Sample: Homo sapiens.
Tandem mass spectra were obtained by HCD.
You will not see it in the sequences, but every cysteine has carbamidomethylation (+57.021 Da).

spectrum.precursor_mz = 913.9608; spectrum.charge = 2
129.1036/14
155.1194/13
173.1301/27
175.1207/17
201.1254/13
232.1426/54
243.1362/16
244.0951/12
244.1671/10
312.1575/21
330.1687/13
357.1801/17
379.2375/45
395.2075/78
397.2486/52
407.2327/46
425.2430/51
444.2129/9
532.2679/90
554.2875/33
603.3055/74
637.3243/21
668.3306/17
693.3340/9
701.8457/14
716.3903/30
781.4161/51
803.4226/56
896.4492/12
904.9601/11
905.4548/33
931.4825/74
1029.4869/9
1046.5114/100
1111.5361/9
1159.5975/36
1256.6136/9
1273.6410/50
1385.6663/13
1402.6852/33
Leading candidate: (-17.03)-QLSIENLDQSLAHYGR (99%)
PTMs: cyclisation to pyroglutamate on the N-terminus; Formula: C79H123N23O27; Matched intensity: 94%; Bond coverage: 13 of 15; From protein: Proto-oncogene vav (VAV1, P15498); Protein positions: 387-402; Organism: Homo sapiens; Precursor neutral mass: 1825.907 Da; Stretches of unproven order: Q1-S3
Peak annotations:
* 175.1207 = y1 +R
* 232.1426 = y2 +G
* 395.2075 = y3 +Y
* 532.2679 = y4 +H
* 603.3055 = y5 +A
* 716.3903 = y6 +L
* 803.4226 = y7 +S
* 931.4825 = y8 +Q
* 1046.5114 = y9 +D
* 1159.5975 = y10 +L
* 1273.6410 = y11 +N
* 637.3243 = y11++
* 1402.6852 = y12 +E
* 701.8457 = y12++
* 312.1575 = b3 +(-17.03)-QLS
* 425.2430 = b4 +I
* 554.2875 = b5 +E
* 668.3306 = b6 +N
* 781.4161 = b7 +L
* 896.4492 = b8 +D
* 1111.5361 = b10 +QS
* 1029.4869 = y9-NH3
* 1256.6136 = y11-NH3
* 1385.6663 = y12-NH3
* 693.3340 = y12-NH3++
* 407.2327 = b4-H2O
* 397.2486 = a4
* 904.9601 = precursor-H2O++
* 905.4548 = precursor-NH3++
* 173.1301 = internal-LS-CO
* 201.1254 = internal-LS
* 243.1362 = internal-IE
* 244.0951 = internal-EN
* 330.1687 = internal-SIE
* 357.1801 = internal-IEN
* 444.2129 = internal-SIEN